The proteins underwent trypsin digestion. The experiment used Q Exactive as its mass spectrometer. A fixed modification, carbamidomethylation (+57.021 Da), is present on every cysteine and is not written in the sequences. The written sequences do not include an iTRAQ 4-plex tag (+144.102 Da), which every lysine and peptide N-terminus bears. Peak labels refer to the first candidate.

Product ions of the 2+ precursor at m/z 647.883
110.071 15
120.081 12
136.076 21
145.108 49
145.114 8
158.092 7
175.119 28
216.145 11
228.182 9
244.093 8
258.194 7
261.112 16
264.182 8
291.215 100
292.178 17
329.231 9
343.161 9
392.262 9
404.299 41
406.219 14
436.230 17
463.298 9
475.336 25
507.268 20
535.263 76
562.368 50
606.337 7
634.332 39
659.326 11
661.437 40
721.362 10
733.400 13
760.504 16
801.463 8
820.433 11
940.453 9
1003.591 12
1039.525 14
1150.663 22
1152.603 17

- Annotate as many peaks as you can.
  - y1, 291.22
- y2, 404.30
- y3, 475.34
- y4, 562.37
- y5, 661.44
- y6, 760.50
- y8, 1003.59
- b1, 292.18
- b2, 406.22
- b3, 535.26
- b4, 634.33
- b5, 733.40
- b6, 820.43
- a1, 264.18
- a3, 507.27
- a4, 606.34
- internal-NE, 244.09
- internal-NEV, 343.16
- F immonium, 120.08
- cleaved tag, 145.11

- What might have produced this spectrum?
  FNEVVSALK (prob. 99%)

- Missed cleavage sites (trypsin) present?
  The peptide contains none.

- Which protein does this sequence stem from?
  Unconventional myosin-VI (Myo6, Q64331), residues 853 to 861.